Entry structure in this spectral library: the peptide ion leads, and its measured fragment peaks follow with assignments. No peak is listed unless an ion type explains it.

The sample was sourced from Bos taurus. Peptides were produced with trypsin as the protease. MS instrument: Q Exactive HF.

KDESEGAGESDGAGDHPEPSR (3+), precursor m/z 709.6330
peak 175.119 9 y1
peak 244.128 10 b2
peak 359.202 43 y3
peak 361.683 11 y6++
peak 373.169 9 b3
peak 488.237 13 y4
peak 511.735 50 y10++
peak 585.299 100 y5
peak 703.631 23 precursor-H2O+++
peak 703.954 41 precursor-NH3+++
peak 705.797 13 y14++
peak 717.299 14 b7
peak 722.350 25 y6
peak 732.313 11 y15-H2O++
peak 769.822 35 y16++
peak 771.796 10 b16++
peak 772.302 11 b16++ isotope
peak 774.320 12 b8
peak 877.860 19 y18++
peak 999.888 15 y20++
peak 1022.460 18 y10
peak 1405.529 19 b15
Confidence: very high, 99%